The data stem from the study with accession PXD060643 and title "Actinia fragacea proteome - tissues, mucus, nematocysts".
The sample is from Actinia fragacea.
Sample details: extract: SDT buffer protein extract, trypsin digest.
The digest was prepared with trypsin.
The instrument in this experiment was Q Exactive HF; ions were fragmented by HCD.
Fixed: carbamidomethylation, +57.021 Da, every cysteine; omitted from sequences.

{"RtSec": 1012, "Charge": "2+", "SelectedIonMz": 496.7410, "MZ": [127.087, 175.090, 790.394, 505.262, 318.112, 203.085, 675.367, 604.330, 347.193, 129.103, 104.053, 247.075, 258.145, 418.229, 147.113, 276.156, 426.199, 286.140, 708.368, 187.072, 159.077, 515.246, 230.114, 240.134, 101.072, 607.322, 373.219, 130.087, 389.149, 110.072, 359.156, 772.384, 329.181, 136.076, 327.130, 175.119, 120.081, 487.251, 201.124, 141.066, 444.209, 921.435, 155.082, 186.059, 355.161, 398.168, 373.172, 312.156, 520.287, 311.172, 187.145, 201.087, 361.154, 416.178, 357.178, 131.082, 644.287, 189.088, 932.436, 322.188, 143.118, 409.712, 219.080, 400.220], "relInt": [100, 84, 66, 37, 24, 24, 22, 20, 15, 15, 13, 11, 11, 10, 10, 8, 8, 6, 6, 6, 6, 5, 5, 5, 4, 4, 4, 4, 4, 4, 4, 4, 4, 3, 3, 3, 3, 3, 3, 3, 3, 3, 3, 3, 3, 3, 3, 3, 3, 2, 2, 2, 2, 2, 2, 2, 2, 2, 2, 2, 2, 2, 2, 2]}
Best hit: AMDAVSAAEK, 99%
Precursor mass error: +3.0 ppm | Matched intensity: 69% | Bond coverage: 9 of 9 | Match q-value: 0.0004 | From protein: Ribosome-binding protein 1-like (LOC116301044, A0A6P8IH09) | Location: 713-722 | Order taken from the database: none
What each peak is:
  147.113 y1
  276.156 y2
  347.193 y3
  418.229 y4
  505.262 y5
  604.330 y6
  675.367 y7
  790.394 y8
  921.435 y9
  203.085 b2
  318.112 b3
  389.149 b4
  129.103 y1-H2O
  130.087 y1-NH3
  258.145 y2-H2O
  329.181 y3-H2O
  400.220 y4-H2O
  487.251 y5-H2O
  772.384 y8-H2O
  175.090 a2
  361.154 a4
  131.082 int. SA-CO
  141.066 int. SA-H2O
  159.077 int. SA
  187.072 int. DA
  201.087 int. AE
  219.080 int. MD-CO
  230.114 int. SAA
  247.075 int. MD
  286.140 int. DAV
  359.156 int. SAAE
  373.172 int. DAVS
  104.053 M immonium